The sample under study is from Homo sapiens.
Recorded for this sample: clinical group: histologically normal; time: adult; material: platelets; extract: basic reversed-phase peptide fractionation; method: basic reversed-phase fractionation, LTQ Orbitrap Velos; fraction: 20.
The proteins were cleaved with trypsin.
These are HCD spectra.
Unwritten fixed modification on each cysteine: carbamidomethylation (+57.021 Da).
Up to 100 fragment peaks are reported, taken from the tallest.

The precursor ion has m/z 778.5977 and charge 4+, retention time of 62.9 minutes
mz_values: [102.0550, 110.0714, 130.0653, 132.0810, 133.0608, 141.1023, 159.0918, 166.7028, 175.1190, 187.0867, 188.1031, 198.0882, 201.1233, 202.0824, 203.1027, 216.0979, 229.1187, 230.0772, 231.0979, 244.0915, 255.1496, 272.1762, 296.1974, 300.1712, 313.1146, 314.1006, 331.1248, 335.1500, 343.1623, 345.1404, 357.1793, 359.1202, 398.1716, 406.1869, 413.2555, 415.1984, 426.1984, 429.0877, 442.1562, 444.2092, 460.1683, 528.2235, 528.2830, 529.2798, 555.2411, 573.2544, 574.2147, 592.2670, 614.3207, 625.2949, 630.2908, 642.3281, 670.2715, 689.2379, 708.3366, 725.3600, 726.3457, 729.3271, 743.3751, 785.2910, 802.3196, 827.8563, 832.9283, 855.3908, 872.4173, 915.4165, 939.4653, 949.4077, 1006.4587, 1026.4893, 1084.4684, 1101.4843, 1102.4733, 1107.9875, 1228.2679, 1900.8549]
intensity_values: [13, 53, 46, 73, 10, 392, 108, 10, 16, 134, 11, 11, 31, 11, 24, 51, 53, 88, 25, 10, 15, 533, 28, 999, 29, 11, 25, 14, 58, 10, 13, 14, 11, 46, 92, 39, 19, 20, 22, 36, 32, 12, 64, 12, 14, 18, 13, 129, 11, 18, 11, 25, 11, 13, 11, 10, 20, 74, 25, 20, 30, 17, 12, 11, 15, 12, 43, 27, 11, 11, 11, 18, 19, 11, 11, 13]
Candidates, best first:
1. LWLDNTENDLN[+0.9840]QGDDHGFSPLHWACR, probability 60%
2. LWLDNTENDLNQ[+0.9840]GDDHGFSPLHWACR, probability 30%
Positional isomers that this scan does not fully resolve.
Protein: Scaffold protein ILK (ILK, Q13418)
Protein positions: 18-43
Taxon: Homo sapiens
Marked peaks under the best match: 300.1712 -> b2, 272.1762 -> a2, 592.2670 -> y4, 159.0918 -> Imm-W, 413.2555 -> b3, 230.0772 -> int. DN, 729.3271 -> y5, 528.2830 -> b4, 343.1623 -> int. LDN, 110.0714 -> Imm-H, 229.1187 -> int. LD, 216.0979 -> int. NT, 406.1869 -> y3, 939.4653 -> y7, 415.1984 -> int. WLD, 444.2092 -> int. LDNT, 460.1683 -> int. DNTE, 201.1233 -> int. LD-28, 313.1146 -> int. DNT-18, 949.4077 -> y16^2+, 642.3281 -> b5, 231.0979 -> int. TE, 743.3751 -> b6, 331.1248 -> int. DNT, 203.1027 -> int. TE-28, 726.3457 -> b6-17, 1101.4843 -> b9, 625.2949 -> b5-17, 827.8563 -> y14^2+, 175.1190 -> y1, 872.4173 -> b7, 335.1500 -> y2, 359.1202 -> int. END, 357.1793 -> int. LN[+0.9840]Q, 102.0550 -> Imm-E, 1026.4893 -> y8, 188.1031 -> int. NT-28, 198.0882 -> int. NT-18, 855.3908 -> b7-17, 1084.4684 -> b9-17, 202.0824 -> int. DN-28, 345.1404 -> int. NTE, 725.3600 -> b6-18, 244.0915 -> int. EN